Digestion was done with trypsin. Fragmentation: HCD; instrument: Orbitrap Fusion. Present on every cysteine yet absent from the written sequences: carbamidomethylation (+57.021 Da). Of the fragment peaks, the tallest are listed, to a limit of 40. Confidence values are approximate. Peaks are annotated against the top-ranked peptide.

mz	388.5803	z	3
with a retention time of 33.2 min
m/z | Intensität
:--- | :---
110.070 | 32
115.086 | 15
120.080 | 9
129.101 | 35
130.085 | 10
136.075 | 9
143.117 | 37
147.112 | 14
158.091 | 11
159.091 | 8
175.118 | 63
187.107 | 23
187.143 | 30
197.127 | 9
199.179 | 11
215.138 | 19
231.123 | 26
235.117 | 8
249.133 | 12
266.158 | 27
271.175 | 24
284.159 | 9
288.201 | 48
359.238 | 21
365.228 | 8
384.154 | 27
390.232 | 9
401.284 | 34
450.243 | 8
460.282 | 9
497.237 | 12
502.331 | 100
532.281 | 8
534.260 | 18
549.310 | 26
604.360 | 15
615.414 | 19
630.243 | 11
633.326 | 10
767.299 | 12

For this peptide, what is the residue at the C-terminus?
Arginine, symbol R.

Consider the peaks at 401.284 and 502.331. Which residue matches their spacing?
Delta = 101.047; match: threonine (T) (residue mass 101.048).

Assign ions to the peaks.
175.118 → y1
288.201 → y2
401.284 → y3
502.331 → y4
615.414 → y5
266.158 → b2
450.243 → b4
549.310 → b5
158.091 → y1-17
271.175 → y2-17
249.133 → b2-17
532.281 → b5-17
187.107 → int(SV)
187.143 → int(IT-28)
197.127 → int(IT-18)
215.138 → int(IT)
235.117 → int(HP)
284.159 → int(PSV)
110.070 → Imm-H

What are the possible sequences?
KHPSVITIIR - 99%

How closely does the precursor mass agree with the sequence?
Calc. m/z 388.5802, error +0.4 ppm.